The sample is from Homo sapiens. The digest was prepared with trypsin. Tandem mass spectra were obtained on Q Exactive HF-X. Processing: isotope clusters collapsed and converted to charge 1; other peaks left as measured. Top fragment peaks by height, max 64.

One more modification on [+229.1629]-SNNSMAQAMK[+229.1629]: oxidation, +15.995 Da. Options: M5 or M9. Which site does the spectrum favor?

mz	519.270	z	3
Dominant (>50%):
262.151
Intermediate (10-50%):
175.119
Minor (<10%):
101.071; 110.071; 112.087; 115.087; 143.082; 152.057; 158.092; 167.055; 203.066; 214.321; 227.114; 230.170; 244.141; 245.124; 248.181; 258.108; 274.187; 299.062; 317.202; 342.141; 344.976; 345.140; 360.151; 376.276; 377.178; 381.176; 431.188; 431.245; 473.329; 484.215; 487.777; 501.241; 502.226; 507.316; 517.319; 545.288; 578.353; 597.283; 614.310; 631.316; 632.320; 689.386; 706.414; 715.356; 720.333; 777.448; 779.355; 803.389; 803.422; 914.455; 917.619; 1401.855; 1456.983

The modification is assigned to M5: [+229.1629]-SNNSM[+15.9949]AQAMK[+229.1629]. y2 at 507.316, y3 at 578.353 and b5 at 779.355: consistent with M5, not with M9.

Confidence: high
Fragment matches: 376.276 y1 +K[+229.1629], 507.316 y2 +M, 578.353 y3 +A, 706.414 y4 +Q, 777.448 y5 +A, 317.202 b1 +[+229.1629]-S, 431.245 b2 +N, 545.288 b3 +N, 632.320 b4 +S, 779.355 b5 +M[+15.9949], 689.386 y4-17, 614.310 b4-18, 715.356 b5-64, 914.455 b7-64, 101.071 Q immonium, 230.170 cleaved tag